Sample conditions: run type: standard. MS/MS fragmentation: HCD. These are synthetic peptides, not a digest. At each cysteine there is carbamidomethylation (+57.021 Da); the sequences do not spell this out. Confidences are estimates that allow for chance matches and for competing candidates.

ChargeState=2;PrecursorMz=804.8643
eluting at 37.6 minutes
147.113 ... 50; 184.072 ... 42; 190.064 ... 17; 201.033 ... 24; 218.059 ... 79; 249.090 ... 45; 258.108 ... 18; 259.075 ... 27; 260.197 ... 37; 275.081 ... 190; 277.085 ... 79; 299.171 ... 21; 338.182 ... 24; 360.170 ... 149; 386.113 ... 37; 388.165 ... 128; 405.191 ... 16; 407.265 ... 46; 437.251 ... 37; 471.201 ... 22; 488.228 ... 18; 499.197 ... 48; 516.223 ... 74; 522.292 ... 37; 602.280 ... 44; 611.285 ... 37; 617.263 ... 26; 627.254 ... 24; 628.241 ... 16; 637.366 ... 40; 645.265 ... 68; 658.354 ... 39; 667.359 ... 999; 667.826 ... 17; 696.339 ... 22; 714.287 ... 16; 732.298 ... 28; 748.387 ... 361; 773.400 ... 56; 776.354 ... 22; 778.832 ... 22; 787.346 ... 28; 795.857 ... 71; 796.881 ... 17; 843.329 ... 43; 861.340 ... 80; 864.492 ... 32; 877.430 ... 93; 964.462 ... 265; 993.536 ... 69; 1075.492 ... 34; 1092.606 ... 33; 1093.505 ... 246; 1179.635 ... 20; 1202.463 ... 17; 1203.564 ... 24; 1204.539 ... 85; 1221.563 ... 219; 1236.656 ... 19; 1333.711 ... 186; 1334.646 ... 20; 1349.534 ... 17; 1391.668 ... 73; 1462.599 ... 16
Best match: GCGLQESEPEDFLK
Match probability: 99%
Runners-up: n/a
Modified residues: only the fixed ones
Precursor error: +0.2 ppm
Bonds covered: 12 of 13
Residues whose order the peaks leave open: P9-E10
Peak labels:
147.113  y1
260.197  y2
407.265  y3
522.292  y4
748.387  y6
877.430  y7
964.462  y8
1093.505  y9
1221.563  y10
611.285  y10++
1334.646  y11
667.826  y11++
1391.668  y12
696.339  y12++
776.354  y13++
218.059  b2
275.081  b3
388.165  b4
516.223  b5
645.265  b6
732.298  b7
861.340  b8
1202.463  b11
1349.534  b12
1075.492  y9-H2O
1204.539  y10-NH3
602.280  y10-H2O++
499.197  b5-NH3
627.254  b6-H2O
628.241  b6-NH3
714.287  b7-H2O
843.329  b8-H2O
190.064  a2
360.170  a4
488.228  a5
795.857  p-H2O++
258.108  int QE
299.171  int GLQ